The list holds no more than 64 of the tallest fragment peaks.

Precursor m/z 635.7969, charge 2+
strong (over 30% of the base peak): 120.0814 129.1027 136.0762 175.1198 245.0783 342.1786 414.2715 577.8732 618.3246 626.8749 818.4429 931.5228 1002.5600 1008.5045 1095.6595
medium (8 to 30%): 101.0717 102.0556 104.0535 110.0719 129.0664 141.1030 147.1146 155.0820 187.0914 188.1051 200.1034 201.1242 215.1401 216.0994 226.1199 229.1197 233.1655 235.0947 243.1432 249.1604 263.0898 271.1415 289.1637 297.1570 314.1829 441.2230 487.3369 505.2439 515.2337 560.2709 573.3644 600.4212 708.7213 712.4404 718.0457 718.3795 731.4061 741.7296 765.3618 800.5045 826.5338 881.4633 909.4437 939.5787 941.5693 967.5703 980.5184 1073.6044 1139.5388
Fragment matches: 102.0556 imm. E, 104.0535 imm. M, 136.0762 imm. Y, 235.0947 a(2), 245.0783 b(2)-H2O, 263.0898 b(2), 560.2709 b(9)-H2O^2, 909.4437 b(7), 1008.5045 b(8), 1139.5388 y(9)
Candidates:
1. MMIDRYVVED (low, 50%)
Neutral mass: 1269.579 Da

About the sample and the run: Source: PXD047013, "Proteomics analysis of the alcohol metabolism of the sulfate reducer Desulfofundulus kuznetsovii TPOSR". The sample was taken from Desulfofundulus sp. TPOSR. The proteins were cleaved with trypsin. Measured on Orbitrap Exploris 480 (HCD).